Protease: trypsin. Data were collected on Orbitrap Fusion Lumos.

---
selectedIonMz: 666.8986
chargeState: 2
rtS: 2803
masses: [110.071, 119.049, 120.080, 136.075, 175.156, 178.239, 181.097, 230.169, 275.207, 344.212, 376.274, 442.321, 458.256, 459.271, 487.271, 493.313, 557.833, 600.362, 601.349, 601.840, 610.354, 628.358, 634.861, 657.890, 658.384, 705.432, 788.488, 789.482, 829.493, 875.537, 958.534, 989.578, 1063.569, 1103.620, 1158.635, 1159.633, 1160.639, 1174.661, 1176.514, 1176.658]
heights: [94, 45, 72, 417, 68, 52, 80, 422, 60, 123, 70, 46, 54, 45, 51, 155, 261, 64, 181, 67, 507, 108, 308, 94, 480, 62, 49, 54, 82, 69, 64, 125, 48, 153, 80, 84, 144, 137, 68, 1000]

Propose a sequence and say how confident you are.
(+229.16)-NNGLK(+229.16)ESL (prob. 99%)

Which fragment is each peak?
230.169 intact tag, 344.212 b1, 458.256 b2, 493.313 b5^2, 557.833 b6^2, 600.362 a4, 601.349 b7^2, 610.354 b4-18, 628.358 b4, 657.890 prec-18^2, 658.384 prec-17^2, 705.432 y4, 875.537 y6, 989.578 y7

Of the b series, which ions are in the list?
b1, b2, b4, b5, b6 and b7.